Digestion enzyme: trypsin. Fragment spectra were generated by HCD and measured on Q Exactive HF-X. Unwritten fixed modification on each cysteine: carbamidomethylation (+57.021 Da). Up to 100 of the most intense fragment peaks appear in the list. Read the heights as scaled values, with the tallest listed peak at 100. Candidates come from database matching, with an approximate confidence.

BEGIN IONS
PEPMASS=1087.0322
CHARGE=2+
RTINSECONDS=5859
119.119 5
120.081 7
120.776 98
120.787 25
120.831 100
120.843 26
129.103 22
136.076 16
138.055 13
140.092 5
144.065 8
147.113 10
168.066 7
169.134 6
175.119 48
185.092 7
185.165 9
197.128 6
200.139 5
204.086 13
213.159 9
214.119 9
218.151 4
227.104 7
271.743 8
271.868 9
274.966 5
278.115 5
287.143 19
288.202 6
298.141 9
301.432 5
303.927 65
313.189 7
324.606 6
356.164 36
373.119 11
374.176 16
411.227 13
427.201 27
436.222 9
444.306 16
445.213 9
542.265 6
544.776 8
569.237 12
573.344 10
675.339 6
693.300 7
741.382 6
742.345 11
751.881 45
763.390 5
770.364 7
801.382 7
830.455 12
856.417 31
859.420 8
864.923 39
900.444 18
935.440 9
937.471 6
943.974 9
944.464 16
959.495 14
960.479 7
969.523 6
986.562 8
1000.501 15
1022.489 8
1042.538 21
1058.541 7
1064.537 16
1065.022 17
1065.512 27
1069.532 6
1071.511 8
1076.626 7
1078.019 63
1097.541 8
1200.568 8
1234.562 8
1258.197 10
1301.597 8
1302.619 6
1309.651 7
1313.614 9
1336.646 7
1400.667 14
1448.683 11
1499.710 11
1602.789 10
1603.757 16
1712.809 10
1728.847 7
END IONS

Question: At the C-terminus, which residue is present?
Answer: Arginine, i.e. R.

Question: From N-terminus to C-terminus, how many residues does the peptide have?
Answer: Its length is 18 residues.

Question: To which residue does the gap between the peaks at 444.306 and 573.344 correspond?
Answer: The two peaks differ by 129.038; this matches glutamate (E), residue mass 129.043.

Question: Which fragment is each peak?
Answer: 175.12: y(1), 444.31: y(3), 573.34: y(4), 830.46: y(6), 959.50: y(7), 751.88: y(12)(2+), 1728.85: y(14), 864.92: y(14)(2+), 900.44: y(15)(2+), 1000.50: y(17)(2+), 287.14: b(2), 374.18: b(3), 445.21: b(4), 542.27: b(5), 742.35: b(7), 1071.51: y(8)-NH3, 1301.60: y(10)-NH3, 856.42: y(14)-NH3(2+), 935.44: y(16)-NH3(2+), 356.16: b(3)-H2O, 427.20: b(4)-H2O, 1078.02: precursor-H2O(2+), 298.14: internal-APE, 411.23: internal-PEAL

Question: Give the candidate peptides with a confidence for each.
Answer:
1. [+42.0106]-MLSAPEALTEEEQEELRR (confidence 99%)

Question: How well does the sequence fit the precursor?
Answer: Theoretical m/z 1087.0257; mass error +6.0 ppm.

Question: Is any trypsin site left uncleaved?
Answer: 1 found, after R17.